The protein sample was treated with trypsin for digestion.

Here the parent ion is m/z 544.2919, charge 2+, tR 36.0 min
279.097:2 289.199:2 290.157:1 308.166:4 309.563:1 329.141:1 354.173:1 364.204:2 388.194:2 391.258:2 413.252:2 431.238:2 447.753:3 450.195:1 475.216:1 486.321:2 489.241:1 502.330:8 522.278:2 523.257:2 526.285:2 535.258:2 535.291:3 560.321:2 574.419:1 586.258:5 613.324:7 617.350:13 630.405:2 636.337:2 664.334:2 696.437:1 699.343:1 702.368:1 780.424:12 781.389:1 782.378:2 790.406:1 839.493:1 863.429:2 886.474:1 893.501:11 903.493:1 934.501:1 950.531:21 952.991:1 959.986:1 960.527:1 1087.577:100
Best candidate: HGLYDLTLR
Chance of being right: 99%
Mods: none
Theoretical neutral mass: 1086.5822 Da
Mass error: -11.9 ppm
Annotated peaks: b3-H2O+ (290.16); b3+ (308.17); y4+ (502.33); precursor-H2O++ (535.29); b5+ (586.26); y5+ (617.35); b6+ (699.34); y6+ (780.42); b7-H2O+ (782.38); y7+ (893.50); y8+ (950.53); precursor+ (1087.58)